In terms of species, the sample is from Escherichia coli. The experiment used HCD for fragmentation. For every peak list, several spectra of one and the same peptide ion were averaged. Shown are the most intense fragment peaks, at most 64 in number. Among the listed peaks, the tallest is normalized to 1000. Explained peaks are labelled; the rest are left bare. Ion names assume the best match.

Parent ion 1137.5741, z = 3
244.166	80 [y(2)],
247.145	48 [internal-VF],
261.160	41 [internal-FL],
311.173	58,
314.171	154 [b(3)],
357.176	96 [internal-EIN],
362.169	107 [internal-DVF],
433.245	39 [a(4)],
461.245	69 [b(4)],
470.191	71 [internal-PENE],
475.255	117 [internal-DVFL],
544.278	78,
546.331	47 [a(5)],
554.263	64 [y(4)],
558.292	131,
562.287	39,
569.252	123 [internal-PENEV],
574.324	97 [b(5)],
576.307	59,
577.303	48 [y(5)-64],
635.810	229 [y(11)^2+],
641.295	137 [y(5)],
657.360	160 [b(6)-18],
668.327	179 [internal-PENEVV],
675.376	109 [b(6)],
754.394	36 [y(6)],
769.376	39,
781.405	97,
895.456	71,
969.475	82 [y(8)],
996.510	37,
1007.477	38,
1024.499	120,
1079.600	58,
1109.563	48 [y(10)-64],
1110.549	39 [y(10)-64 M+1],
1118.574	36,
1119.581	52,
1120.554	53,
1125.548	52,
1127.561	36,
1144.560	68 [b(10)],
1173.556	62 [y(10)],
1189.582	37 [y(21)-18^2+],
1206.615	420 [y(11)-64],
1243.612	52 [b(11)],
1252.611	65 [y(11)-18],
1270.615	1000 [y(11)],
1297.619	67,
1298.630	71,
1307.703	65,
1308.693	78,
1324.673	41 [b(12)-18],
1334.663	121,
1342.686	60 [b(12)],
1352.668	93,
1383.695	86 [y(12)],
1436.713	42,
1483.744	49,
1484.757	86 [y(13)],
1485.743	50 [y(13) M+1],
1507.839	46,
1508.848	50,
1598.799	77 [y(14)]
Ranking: {"VDVFLTPENEVVIN(deam)EINTLPGFTNISM(ox)YPK": 0.90, "VDVFLTPENEVVINEIN(deam)TLPGFTNISM(ox)YPK": 0.10}
Mods: deamidation on N14 and oxidation on M27
Formula: C155H240N34O50S
Monoisotopic mass: 3409.7003 Da
Intensity explained: 71%
Species: Escherichia coli
Residues the ladder does not order: V1-V3, P7-E10, I13-I16, G21-F22, T23-N24, M27-Y28, P29-K30